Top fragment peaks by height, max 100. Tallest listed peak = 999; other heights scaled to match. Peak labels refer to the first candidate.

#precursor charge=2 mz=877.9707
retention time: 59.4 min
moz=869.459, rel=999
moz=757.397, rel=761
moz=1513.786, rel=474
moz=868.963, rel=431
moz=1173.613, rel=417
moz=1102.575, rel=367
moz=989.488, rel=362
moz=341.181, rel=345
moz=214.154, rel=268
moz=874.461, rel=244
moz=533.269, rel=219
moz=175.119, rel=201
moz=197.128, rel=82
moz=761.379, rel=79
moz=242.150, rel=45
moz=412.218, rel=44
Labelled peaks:
175.12 → y1
533.27 → y5
761.38 → y7
874.46 → y8
989.49 → y9
1102.58 → y10
1173.61 → y11
1513.79 → y14
757.40 → y14++
242.15 → b2
214.15 → a2
868.96 → precursor-H2O++
869.46 → precursor-NH3++
341.18 → internal-PDK
412.22 → internal-PDKA
Candidate: QLPDKAIDLIDEAASR
Chance of being right: 0.99
Chemical formula: C75H127N21O27; Calculated mass: 1753.9210 Da; Error: +3.3 ppm; Intensity explained: 98%; Bonds covered: 8 of 15; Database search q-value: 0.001; Observed mass: 1753.927 Da

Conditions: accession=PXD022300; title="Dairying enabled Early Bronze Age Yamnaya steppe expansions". Ancient dental calculus from individuals of the western Eurasian steppe, from the Eneolithic to the Late Bronze Age, was analysed by shotgun palaeoproteomics. The aim was to detect dietary milk proteins and their animal source, and to test whether dairying began at the start of the Early Bronze Age. Each run is one individual's calculus extract. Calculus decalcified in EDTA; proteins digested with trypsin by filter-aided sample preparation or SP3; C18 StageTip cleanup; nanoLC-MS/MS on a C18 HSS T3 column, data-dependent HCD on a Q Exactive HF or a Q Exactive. Experimental condition: organism: Homo sapiens; material: dental calculus (ancient). enzyme=trypsin. Instrument: Q Exactive HF.